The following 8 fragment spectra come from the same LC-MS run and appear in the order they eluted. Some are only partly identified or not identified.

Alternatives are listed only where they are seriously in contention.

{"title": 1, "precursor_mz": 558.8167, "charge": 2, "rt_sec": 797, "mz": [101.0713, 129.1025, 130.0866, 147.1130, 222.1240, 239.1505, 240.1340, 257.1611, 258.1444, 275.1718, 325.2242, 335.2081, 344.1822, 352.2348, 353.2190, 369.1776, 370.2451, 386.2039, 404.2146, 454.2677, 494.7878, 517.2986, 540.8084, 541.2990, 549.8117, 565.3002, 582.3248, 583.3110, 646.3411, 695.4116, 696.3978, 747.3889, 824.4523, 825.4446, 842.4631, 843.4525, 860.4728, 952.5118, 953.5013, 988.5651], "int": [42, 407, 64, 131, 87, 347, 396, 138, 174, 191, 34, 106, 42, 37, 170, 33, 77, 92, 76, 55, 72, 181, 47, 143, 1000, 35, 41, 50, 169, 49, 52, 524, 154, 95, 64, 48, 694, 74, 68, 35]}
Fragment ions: 147.11 is y1 +K, 275.17 is y2 +Q, 404.21 is y3 +E, 517.30 is y4 +L, 646.34 is y5 +E, 747.39 is y6 +T, 860.47 is y7 +L, 988.57 is y8 +K, 494.79 is y8²⁺, 257.16 is b2 +QK, 370.25 is b3 +L, 842.46 is b7, 129.10 is y1-H2O, 130.09 is y1-NH3, 258.14 is y2-NH3, 386.20 is y3-H2O, 843.45 is y7-NH3, 239.15 is b2-H2O, 240.13 is b2-NH3, 352.23 is b3-H2O, 353.22 is b3-NH3, 454.27 is b4-NH3, 582.32 is b5-H2O, 583.31 is b5-NH3, 695.41 is b6-H2O, 696.40 is b6-NH3, 824.45 is b7-H2O, 952.51 is b8-H2O, 953.50 is b8-NH3, 101.07 is a1, 549.81 is p-H2O²⁺, 344.18 is int LTE
Sequence: QKLTELEQK, probability 0.99
Chemical formula: C48H85N13O17
Cleavages seen: 8 of 8
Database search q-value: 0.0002
Source protein: Ubiquinone biosynthesis accessory factor UbiK (ubiK, Q9KVI3)

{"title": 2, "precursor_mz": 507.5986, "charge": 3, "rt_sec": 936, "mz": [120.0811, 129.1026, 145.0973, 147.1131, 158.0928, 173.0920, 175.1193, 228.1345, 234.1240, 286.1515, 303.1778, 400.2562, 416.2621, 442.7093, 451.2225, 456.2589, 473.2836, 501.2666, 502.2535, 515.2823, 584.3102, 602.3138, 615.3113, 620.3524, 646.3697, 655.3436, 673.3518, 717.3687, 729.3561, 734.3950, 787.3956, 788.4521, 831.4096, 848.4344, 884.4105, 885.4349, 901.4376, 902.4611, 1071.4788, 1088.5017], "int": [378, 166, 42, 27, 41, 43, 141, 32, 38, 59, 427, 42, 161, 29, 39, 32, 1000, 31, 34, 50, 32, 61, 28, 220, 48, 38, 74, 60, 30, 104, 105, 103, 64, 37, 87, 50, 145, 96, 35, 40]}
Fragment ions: 175.12 is y1 +R, 303.18 is y3 +GA, 416.26 is y4 +I, 473.28 is y5 +G, 620.35 is y6 +F, 734.40 is y7 +N, 848.43 is y8 +N, 173.09 is b2 +AT, 400.26 is b4 +KV, 515.28 is b5 +D, 602.31 is b6 +S, 673.35 is b7 +A, 787.40 is b8 +N, 901.44 is b9 +N, 451.22 is b9²⁺, 158.09 is y1-NH3, 286.15 is y3-NH3, 456.26 is y5-NH3, 717.37 is y7-NH3, 831.41 is y8-NH3, 584.31 is b6-H2O, 655.34 is b7-H2O, 884.41 is b9-NH3, 442.71 is b9-NH3²⁺, 1088.50 is b11-NH3, 145.10 is a2, 228.13 is int GIG, 120.08 is Imm-F
Sequence: ATKVDSANNFGIGAR, probability 0.99
Chemical formula: C64H105N21O22
Cleavages seen: 11 of 14
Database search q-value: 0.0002
Source protein: Porin, putative (VC_1854, Q9KQZ3)

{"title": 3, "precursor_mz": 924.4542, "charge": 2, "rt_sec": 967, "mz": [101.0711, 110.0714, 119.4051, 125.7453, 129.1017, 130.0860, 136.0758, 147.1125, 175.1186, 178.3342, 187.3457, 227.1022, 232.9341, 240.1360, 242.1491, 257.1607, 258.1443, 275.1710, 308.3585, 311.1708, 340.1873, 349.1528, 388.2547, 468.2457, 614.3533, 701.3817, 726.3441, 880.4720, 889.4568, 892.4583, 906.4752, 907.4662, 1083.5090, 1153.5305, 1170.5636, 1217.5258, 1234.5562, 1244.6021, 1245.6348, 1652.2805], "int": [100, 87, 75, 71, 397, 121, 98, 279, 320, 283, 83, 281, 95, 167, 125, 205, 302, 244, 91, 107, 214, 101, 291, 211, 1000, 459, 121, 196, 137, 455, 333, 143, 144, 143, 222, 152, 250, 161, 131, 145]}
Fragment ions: 147.11 is y1 +K, 275.17 is y2 +Q, 388.25 is y3 +L, 614.35 is y5 +PE, 701.38 is y6 +S, 1234.56 is b11, 129.10 is y1-H2O, 130.09 is y1-NH3, 257.16 is y2-H2O, 258.14 is y2-NH3, 311.17 is b3-H2O, 1217.53 is b11-NH3, 892.46 is p-CH4SO²⁺, 340.19 is int PEL, 468.25 is int PELQ, 101.07 is Imm-Q
Sequence: KAEQMGM[Oxidation]QNLSPELQK, probability 0.50; alternatively KAEQM[Oxidation]GMQNLSPELQK, probability 0.40
The peaks do not settle the modification site.
Source protein: Sec-independent protein translocase protein TatB (tatB, P57063)

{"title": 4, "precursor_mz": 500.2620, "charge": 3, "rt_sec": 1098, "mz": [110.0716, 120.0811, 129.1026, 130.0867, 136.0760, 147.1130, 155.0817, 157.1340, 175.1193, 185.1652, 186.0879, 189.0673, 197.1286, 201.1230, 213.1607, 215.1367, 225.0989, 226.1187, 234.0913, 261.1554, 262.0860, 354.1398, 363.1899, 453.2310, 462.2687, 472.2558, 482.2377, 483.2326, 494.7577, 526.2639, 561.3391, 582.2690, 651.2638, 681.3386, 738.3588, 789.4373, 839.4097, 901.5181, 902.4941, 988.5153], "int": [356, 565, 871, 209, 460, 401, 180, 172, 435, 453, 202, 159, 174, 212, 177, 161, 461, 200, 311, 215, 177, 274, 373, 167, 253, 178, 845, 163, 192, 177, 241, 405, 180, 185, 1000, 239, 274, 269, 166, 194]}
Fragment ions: 175.12 is y1 +R, 462.27 is y4 +VTS, 561.34 is y5 +V, 354.14 is b6-NH3²⁺, 110.07 is Imm-H
Sequence: HM[Oxidation]PDNLTLVVTSR, probability 0.90
Chemical formula: C63H107N19O21S
Cleavages seen: 3 of 12
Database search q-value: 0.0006
Source protein: HTH-type transcriptional regulator MalT (malT, Q9KNF3)

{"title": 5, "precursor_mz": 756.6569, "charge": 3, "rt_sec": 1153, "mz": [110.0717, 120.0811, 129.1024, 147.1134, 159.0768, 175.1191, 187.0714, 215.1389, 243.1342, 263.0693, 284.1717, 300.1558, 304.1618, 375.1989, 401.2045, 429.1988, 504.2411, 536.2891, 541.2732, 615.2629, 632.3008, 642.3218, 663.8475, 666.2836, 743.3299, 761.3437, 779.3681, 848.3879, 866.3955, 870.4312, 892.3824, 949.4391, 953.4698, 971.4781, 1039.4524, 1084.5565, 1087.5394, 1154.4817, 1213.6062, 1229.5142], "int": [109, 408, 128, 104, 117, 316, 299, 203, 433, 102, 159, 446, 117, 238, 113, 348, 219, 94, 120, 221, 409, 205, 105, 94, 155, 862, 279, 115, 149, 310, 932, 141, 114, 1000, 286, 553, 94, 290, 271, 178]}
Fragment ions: 175.12 is y1 +R, 304.16 is y2 +E, 375.20 is y3 +A, 504.24 is y4 +E, 632.30 is y5 +Q, 761.34 is y6 +E, 892.38 is y7 +M, 1039.45 is y8 +F, 1154.48 is y9 +D, 300.16 is b3 +LGE, 536.29 is b5 +VH, 779.37 is b8 +DGA, 866.40 is b9 +S, 1229.51 is b12 +TM[Oxidation]D, 615.26 is b12²⁺, 743.33 is y6-H2O, 848.39 is b9-H2O, 949.44 is b10-H2O, 159.08 is int AS, 263.07 is int M[Oxidation]D, 110.07 is Imm-H, 120.08 is Imm-F
Sequence: LGEVHDGASTM[Oxidation]DFMEQEAER, probability 0.99
Chemical formula: C92H142N26O37S2
Cleavages seen: 13 of 19
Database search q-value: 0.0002
Source protein: Elongation factor G 2 (fusA2, Q9KPM5)
Likely also present: GELEITDLTEQHK [z=2] - 147.11 is y1, 187.07 is b2, 284.17 is y2, 429.20 is b4, 541.27 is y4, 642.32 is y5, 870.43 is y7, 971.48 is y8, 1213.61 is y10

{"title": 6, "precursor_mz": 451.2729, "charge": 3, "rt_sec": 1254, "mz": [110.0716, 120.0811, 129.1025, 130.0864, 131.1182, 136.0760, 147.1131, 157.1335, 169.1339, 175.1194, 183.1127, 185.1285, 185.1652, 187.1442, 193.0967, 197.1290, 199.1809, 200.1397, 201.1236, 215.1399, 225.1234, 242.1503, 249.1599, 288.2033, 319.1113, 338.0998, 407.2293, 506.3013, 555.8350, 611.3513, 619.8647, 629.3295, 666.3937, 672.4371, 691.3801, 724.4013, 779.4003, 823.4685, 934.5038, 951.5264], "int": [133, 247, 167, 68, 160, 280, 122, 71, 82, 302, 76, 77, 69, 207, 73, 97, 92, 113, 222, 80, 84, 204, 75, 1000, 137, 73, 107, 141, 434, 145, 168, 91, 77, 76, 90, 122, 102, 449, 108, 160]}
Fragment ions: 175.12 is y1 +R, 288.20 is y2 +L, 629.33 is y5 +PED, 506.30 is y8²⁺ +LLR, 555.84 is y9²⁺ +V, 619.86 is y10²⁺ +Q, 242.15 is b2 +LQ, 611.35 is y10-NH3²⁺, 225.12 is b2-NH3
Sequence: LQVLLRPEDLR, probability 0.95
Chemical formula: C60H106N18O17
Cleavages seen: 6 of 10
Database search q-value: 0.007
Source protein: Spermidine/putrescine import ATP-binding protein PotA (potA, Q9KS33)

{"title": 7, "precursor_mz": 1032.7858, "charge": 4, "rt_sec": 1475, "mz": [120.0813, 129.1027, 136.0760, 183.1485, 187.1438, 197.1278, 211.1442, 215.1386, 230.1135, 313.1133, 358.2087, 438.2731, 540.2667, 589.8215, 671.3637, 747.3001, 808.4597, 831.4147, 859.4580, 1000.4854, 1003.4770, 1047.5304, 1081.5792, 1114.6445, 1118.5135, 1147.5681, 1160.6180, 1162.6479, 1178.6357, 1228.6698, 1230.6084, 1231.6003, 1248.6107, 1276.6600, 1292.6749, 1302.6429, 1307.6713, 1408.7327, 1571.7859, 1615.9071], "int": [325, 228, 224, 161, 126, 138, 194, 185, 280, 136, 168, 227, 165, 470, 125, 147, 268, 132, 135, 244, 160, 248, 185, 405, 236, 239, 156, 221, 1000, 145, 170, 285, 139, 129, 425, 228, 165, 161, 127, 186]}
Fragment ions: 1081.58 is y10, 1178.64 is y11 +P, 589.82 is y11²⁺, 1292.67 is y12 +N, 1615.91 is y15 +PII, 808.46 is y15²⁺, 1276.66 is y25²⁺, 215.14 is b2 +LT, 671.36 is b6, 1000.49 is b10, 1147.57 is b11 +F, 1248.61 is b12 +T, 129.10 is y1-H2O, 1114.64 is y11-CH4SO, 197.13 is b2-H2O, 540.27 is b5-H2O, 1230.61 is b12-H2O, 1231.60 is b12-NH3, 187.14 is a2, 183.15 is int PI-CO, 211.14 is int PI, 438.27 is int PIIN, 120.08 is Imm-F
Sequence: LTVDELTGGNFTITNGGVFGSLMSTPIINPPQAAILGM[Oxidation]HK, probability 0.90
Chemical formula: C183H295N47O57S2
Cleavages seen: 10 of 39
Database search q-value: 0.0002
Source protein: Dihydrolipoyllysine-residue succinyltransferase component of 2-oxoglutarate dehydrogenase complex (VC_2086, Q9KQB4)

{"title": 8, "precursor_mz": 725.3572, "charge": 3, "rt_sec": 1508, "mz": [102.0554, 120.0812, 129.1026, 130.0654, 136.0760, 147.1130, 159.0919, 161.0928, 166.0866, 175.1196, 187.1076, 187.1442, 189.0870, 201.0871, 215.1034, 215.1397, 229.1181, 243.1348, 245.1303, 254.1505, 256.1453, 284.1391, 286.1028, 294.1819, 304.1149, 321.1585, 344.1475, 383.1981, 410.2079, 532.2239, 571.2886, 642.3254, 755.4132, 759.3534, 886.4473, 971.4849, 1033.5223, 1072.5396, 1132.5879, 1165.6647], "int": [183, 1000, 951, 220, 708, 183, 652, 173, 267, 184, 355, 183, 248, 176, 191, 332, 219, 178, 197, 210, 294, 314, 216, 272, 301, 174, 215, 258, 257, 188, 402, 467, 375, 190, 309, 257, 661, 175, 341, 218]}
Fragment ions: 166.09 is y1 +F, 294.18 is y2 +K, 571.29 is y5 +GGY, 642.33 is y6 +A, 755.41 is y7 +I, 886.45 is y8 +M, 1033.52 is y9 +F, 1132.59 is y10 +V, 189.09 is b2 +ST, 304.11 is b3 +D, 532.22 is b5 +VE, 759.35 is b7 +IN, 286.10 is b3-H2O, 161.09 is a2, 187.11 is int DV-CO, 215.10 is int DV, 215.14 is int EI-CO, 229.12 is int VE, 243.13 is int EI, 245.13 is int MI, 256.15 is int PW-CO, 284.14 is int PW, 344.15 is int DVE, 102.06 is Imm-E, 120.08 is Imm-F, 136.08 is Imm-Y, 159.09 is Imm-W
Sequence: STDVEINPWVFMIAGGYKF, probability 0.99
Chemical formula: C103H148N22O28S
Cleavages seen: 12 of 18
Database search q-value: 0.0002
Source protein: Outer membrane protein W (ompW, P17266)

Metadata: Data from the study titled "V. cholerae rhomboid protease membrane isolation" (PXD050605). Source organism: Vibrio cholerae O1 biovar El Tor str. N16961. The protease used was trypsin. These spectra were measured on Orbitrap Fusion Lumos.